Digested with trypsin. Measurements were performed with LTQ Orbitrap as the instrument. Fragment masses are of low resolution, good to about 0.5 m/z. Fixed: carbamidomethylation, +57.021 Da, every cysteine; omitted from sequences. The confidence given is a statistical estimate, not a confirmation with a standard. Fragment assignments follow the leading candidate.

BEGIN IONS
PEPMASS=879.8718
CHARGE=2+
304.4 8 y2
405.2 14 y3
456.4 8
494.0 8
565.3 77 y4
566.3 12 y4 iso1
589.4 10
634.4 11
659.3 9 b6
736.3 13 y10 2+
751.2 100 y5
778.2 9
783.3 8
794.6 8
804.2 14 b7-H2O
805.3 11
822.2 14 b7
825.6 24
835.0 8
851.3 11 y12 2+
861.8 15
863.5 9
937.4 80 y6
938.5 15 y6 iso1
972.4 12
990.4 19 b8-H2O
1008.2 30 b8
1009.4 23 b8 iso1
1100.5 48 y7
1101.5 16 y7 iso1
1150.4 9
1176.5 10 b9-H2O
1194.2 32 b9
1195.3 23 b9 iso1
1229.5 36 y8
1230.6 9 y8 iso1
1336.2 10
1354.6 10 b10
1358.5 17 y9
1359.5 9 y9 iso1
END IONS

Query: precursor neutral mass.
Neutral mass = 2 × (m/z − 1.00728) = 1757.729 Da.

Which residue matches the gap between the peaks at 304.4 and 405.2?
The gap amounts to 100.8; the matching residue is threonine (T) at residue mass 101.0.

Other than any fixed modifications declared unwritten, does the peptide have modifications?
None.

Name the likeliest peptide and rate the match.
GETLEEYWWCTER
Probability: 99%

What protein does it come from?
Adenosylhomocysteinase (Os11g0455500, Q0ISV7), residues 141 to 153 (not unique: other genes encoding it, 2).

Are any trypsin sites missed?
Missed sites: 0.

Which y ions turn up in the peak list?
y2, y3, y4, y5, y6, y7, y8, y9, y10 and y12.

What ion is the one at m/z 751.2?
That peak, m/z 751.2, is y5: the last 5 residues (WCTER), charge 1+.